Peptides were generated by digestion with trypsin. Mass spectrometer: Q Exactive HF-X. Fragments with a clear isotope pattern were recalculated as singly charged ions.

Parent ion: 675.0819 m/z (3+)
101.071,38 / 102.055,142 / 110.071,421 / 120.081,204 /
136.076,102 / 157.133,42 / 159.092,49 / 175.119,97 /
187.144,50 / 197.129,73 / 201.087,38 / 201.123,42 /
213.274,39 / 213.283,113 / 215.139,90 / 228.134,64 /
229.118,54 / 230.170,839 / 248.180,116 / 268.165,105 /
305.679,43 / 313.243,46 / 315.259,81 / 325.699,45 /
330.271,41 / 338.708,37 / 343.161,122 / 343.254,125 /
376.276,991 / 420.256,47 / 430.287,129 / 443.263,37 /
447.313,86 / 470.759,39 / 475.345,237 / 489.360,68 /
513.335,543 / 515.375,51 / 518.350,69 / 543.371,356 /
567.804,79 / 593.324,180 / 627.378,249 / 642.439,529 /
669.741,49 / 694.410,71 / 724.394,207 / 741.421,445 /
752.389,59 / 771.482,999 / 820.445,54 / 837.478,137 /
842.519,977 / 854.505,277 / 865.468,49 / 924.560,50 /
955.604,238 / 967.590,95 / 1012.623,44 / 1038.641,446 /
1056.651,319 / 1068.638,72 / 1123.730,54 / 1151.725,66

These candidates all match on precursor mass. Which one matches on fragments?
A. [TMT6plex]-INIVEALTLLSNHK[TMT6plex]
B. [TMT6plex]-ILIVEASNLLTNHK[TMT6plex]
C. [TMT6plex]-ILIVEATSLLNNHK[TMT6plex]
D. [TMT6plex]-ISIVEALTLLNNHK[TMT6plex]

Option D. Matched b and y ions per candidate: 4 for A, 6 for B, 8 for C and 15 for D.

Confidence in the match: 99%
Assignments: 102.055 Imm-E, 110.071 Imm-H, 187.144 int. LT-CO, 197.129 int. LT-H2O, 201.087 int. EA, 201.123 int. SI, 215.139 int. LT, 228.134 int. LN, 229.118 int. VE, 230.170 intact tag, 305.679 y3-NH3^2, 315.259 a1, 343.254 b1, 376.276 y1, 430.287 b2, 513.335 y2, 515.375 a3, 543.371 b3, 627.378 y3, 642.439 b4, 724.394 y4-NH3, 741.421 y4, 771.482 b5, 837.478 y5-NH3, 842.519 b6, 854.505 y5, 955.604 b7, 967.590 y6, 1038.641 b8-H2O, 1056.651 b8, 1068.638 y7, 1151.725 b9-H2O